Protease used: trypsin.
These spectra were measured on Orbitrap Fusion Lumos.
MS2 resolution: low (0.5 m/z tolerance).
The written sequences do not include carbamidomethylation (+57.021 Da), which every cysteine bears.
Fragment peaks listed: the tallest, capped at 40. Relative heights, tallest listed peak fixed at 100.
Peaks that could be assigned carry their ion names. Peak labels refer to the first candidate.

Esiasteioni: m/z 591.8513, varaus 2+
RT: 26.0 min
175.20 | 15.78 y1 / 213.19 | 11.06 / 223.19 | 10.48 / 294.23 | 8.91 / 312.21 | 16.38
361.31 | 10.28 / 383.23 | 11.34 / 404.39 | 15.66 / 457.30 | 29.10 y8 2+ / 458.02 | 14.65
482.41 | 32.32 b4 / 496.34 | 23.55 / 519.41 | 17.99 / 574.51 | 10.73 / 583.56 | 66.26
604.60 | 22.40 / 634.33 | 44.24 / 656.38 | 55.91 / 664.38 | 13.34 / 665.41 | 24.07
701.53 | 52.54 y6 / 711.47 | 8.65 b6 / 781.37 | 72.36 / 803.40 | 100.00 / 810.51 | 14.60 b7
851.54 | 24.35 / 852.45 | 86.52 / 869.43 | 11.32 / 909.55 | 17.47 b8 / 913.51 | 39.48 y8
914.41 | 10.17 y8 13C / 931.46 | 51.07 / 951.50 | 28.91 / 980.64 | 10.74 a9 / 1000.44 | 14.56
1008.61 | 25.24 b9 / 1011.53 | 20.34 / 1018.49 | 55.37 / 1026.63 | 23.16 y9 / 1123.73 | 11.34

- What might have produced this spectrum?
  1. RLPDTQVVVR [0.99]

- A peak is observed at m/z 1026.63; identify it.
  Assignment for m/z 1026.63: y9, i.e. the last 9 residues (LPDTQVVVR), charge 1+.

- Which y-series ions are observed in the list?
  y1, y6, y8 and y9.

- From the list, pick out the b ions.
  b4, b6, b7, b8 and b9.

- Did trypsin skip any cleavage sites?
  1 missed, following R1.